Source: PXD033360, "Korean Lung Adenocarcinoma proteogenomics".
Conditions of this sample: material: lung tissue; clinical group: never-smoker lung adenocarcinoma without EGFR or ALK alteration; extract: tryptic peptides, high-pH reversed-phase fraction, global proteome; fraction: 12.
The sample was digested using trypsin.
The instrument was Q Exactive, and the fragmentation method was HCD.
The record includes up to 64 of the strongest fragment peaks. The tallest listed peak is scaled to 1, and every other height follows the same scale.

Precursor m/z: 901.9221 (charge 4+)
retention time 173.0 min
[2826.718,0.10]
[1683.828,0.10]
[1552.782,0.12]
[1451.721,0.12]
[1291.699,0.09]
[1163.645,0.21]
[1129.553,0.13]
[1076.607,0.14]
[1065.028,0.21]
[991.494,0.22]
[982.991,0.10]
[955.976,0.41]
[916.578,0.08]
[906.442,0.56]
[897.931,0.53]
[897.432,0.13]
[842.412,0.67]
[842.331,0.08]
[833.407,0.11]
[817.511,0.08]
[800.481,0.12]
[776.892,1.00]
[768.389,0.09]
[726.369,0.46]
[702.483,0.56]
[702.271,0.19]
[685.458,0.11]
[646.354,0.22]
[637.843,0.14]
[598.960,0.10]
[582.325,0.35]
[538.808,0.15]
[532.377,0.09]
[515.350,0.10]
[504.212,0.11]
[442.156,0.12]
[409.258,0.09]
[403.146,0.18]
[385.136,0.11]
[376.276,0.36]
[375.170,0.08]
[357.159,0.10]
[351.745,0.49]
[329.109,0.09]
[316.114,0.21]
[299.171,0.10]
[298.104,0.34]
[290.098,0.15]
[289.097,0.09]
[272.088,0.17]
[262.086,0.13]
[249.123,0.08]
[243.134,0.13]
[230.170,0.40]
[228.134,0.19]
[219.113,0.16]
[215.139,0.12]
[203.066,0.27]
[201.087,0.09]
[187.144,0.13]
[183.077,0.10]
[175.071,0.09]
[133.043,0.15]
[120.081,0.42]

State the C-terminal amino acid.
Lysine (K).

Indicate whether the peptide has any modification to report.
Yes. Reportable: acetylation on the N-terminus, carbamidomethylation on C11, carbamidomethylation on C21, carbamidomethylation on C24 and a TMT 6/10/11-plex tag on K30.

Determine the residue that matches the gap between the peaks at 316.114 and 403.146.
Difference 87.032, in line with serine (S) (residue mass 87.032).

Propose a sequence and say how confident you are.
(+42.01)-ASDSGNQGTLC(+57.02)TLEFAVQMTC(+57.02)QSC(+57.02)VDAVRK(+229.16)
Conf.: near certain, 99%

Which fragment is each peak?
F immonium: 120.081
C(cam) immonium: 133.043
int(SD-CO): 175.071
b2-H2O+: 183.077
int(TL-CO): 187.144
b2+: 201.087
int(SD): 203.066
int(TL): 215.139
int(FA): 219.113
int(VQ): 228.134
tag ion: 230.170
int(LE): 243.134
int(C(+57.02)T): 262.086
int(SDS-H2O): 272.088
int(C(+57.02)Q): 289.097
int(SDS): 290.098
b3-H2O+: 298.104
int(AVQ): 299.171
b3+: 316.114
y4++: 351.745
int(TLC(+57.02)-H2O): 357.159
int(TLC(+57.02)): 375.170
y1+: 376.276
b4-H2O+: 385.136
b4+: 403.146
y5++: 409.258
b5-H2O+: 442.156
int(C(+57.02)TLE): 504.212
y2-NH3+: 515.350
y2+: 532.377
y7++: 538.808
y8++: 582.325
y9-NH3++: 637.843
y9++: 646.354
y4-NH3+: 685.458
b7+: 702.271
y4+: 702.483
y10++: 726.369
y11++: 776.892
y5-NH3+: 800.481
y5+: 817.511
y12-H2O++: 833.407
b9-H2O+: 842.331
y12++: 842.412
y13-NH3++: 897.931
y13++: 906.442
y6+: 916.578
y14++: 955.976
y15-NH3++: 982.991
y15++: 991.494
y16++: 1065.028
y7+: 1076.607
y17++: 1129.553
y8+: 1163.645
y9+: 1291.699
y10+: 1451.721
y11+: 1552.782
y12+: 1683.828